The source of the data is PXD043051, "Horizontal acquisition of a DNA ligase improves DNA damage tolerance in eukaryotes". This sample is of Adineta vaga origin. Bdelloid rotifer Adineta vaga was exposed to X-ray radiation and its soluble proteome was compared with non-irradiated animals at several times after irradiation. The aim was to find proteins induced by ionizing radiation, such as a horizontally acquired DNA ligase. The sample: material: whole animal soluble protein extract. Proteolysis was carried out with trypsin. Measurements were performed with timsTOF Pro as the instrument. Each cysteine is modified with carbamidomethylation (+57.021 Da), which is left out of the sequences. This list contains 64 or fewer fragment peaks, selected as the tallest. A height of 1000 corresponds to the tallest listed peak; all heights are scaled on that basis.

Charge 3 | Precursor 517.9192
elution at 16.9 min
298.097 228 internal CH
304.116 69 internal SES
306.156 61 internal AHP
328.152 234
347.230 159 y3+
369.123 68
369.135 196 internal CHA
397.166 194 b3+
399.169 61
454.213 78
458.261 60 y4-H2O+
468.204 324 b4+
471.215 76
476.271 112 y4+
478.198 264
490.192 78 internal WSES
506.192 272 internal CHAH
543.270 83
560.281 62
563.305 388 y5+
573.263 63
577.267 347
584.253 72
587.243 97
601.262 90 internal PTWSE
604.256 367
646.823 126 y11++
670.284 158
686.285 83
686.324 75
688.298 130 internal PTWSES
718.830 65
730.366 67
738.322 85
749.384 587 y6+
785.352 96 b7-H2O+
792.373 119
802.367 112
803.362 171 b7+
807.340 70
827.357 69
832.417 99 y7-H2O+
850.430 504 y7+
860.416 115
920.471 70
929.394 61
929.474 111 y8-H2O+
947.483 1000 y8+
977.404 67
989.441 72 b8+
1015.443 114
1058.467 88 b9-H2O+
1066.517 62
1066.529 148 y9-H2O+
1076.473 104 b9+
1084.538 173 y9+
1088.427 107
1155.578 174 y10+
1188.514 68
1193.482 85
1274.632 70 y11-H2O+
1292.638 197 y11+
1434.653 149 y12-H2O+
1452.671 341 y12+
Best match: VCHAHPTWSESLK
Match probability: 99%
Competing matches: none close
Modified residues: only the fixed ones
Elemental formula: C68H102N20O20S
Error: +3.7 ppm
Matched intensity: 65%
Cleavages seen: 10 of 12
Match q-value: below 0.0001
Observed mass: 1550.736 Da